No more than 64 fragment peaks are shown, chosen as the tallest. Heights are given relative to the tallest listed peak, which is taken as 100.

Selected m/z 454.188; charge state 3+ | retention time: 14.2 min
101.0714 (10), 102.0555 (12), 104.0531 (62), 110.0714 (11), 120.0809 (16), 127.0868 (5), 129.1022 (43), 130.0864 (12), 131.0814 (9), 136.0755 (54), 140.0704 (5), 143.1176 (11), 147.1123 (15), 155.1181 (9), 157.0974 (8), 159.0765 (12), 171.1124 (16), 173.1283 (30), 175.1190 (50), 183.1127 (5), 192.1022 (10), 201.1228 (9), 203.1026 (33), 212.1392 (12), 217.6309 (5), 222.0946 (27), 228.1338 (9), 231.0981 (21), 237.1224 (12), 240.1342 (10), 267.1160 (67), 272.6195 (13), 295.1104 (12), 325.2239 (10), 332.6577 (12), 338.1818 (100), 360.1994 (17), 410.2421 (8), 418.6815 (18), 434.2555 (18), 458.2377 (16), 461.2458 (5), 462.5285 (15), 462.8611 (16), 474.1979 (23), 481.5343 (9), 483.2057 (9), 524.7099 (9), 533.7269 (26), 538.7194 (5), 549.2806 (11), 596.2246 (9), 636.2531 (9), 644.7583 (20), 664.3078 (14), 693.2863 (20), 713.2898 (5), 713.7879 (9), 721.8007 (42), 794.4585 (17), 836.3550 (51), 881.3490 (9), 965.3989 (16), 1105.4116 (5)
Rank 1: MYTEGDDDMKR (confidence 0.99)
Modifications: none
Monoisotopic mass: 1359.5435 Da
Explained intensity: 39%
Order taken from the database: M1-Y2, G5-D6, M9-K10
Assigned peaks:
| m/z | ion |
|---|---|
| 102.0555 | imm. E |
| 104.0531 | imm. M |
| 136.0755 | imm. Y |
| 175.1190 | y1 |
| 217.6309 | y3++ |
| 267.1160 | a2 |
| 295.1104 | b2 |
| 332.6577 | y5++ |
| 418.6815 | y7++ |
| 434.2555 | y3 |
| 474.1979 | y8-H2O++ |
| 483.2057 | y8++ |
| 533.7269 | y9++ |
| 549.2806 | y4 |
| 664.3078 | y5 |
| 836.3550 | y7 |
| 965.3989 | y8 |

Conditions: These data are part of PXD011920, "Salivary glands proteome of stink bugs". The sample: material: salivary glands (mature females); extract: soluble protein, trypsin digest. Digestion was done with trypsin. Source instrument: Q Exactive Plus.